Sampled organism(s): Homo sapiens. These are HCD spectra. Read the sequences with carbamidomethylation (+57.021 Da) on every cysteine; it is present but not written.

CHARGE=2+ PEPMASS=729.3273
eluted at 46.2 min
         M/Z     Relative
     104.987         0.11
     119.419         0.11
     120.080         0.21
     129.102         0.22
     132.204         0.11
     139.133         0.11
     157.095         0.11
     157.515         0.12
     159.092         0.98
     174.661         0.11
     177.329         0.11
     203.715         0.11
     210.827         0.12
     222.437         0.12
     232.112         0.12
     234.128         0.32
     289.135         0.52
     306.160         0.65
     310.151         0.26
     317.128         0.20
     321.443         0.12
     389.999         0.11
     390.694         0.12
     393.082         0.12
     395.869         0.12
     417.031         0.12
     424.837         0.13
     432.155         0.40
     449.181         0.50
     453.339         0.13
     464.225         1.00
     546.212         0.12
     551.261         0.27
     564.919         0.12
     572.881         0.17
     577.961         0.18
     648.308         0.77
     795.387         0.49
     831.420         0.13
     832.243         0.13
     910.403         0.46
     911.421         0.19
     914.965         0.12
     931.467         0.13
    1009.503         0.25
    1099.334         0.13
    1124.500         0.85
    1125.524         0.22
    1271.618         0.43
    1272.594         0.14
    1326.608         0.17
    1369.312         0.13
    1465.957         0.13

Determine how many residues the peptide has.
It has 13 residues.

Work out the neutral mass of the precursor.
1456.640 Da, calculated as (m/z − 1.00728) × 2.

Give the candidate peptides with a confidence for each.
* WFDVDFPSPGPHG: very high

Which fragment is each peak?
{"464.225": "y5+", "159.092": "immonium W", "1124.500": "y11+", "648.308": "y7+", "306.160": "a2+", "449.181": "b3+", "795.387": "y8+", "910.403": "y9+", "551.261": "y6+", "310.151": "y3+", "120.080": "immonium F"}

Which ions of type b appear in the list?
b3.

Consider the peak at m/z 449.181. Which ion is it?
Identity of m/z 449.181: b3+ - the first 3 residues (WFD), charge 1+.

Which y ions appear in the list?
y3, y5, y6, y7, y8, y9 and y11.